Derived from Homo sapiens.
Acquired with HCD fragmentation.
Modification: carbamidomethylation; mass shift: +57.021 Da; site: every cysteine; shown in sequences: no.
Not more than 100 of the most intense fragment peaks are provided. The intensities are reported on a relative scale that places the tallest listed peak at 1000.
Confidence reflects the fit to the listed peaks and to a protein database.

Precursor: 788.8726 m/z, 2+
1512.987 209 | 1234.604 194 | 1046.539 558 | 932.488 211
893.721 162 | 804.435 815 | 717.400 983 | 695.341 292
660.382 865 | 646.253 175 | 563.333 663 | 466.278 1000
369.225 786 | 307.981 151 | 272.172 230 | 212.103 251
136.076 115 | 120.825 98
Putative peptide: MGPGGMNQSGPPPPPR
Match probability: 0.99
Other possibilities: none
Modifications: none
Calculated monoisotopic mass: 1575.7286 Da
Bond coverage: 10 of 15
Measured neutral mass: 1575.731 Da
Residues the ladder does not order: M1-G4, G5-M6, P15-R16
Annotated peaks: 212.103 is int GPG | 272.172 is y2 | 369.225 is y3 | 466.278 is y4 | 563.333 is y5 | 660.382 is y6 | 717.400 is y7 | 804.435 is y8 | 932.488 is y9 | 1046.539 is y10 | 1234.604 is y12